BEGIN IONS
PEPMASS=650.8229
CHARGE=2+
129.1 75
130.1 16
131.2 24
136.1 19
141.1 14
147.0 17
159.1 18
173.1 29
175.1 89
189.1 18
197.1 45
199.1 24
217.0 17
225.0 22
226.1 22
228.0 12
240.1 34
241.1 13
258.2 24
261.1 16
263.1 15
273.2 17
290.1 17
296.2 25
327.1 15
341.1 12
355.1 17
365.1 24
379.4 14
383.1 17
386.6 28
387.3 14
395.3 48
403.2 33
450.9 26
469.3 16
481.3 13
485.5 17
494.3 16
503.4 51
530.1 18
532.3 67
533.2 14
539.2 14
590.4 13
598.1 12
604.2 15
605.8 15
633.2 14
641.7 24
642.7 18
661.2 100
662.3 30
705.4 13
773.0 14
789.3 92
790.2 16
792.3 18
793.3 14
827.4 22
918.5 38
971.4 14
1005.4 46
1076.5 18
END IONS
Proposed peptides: {"[Ammonia-loss]-QIASEKEEIDR": "high, 99%"}
Mods: ammonia loss on the N-terminus
Calculated mass: 1299.6307 Da
Precursor mass error: +0.5 ppm
Intensity explained: 52%
Cleavages seen: 9 of 10
Species: Rattus norvegicus
Neutral mass: 1299.631 Da
Order not shown by the fragments: Q1-I2
Peak assignments: y1 at 175.1 | a2 at 197.1 | b2 at 225.0 | y2 at 290.1 | b3 at 296.2 | a4 at 355.1 | b4-H2O at 365.1 | b4 at 383.1 | y6++ at 395.3 | y3 at 403.2 | b5-H2O or y8-H2O++ at 494.3 | y8++ at 503.4 | y4 at 532.3 | y4 isotope at 533.2 | p-H2O++ at 641.7 | y5 at 661.2 | y5 isotope at 662.3 | y6 at 789.3 | y6 isotope at 790.2 | y7 at 918.5 | y8 at 1005.4 | y9 at 1076.5

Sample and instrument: This sample is of Rattus norvegicus origin. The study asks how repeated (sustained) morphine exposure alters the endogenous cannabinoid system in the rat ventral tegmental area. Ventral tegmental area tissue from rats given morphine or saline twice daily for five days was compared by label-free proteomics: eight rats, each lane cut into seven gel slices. Sample details: strain: Sprague Dawley; material: ventral tegmental area tissue; extract: RIPA lysate, SDS-PAGE in-gel trypsin digest. Instrument = Orbitrap Fusion Lumos. Fragment tolerance: 0.5 m/z.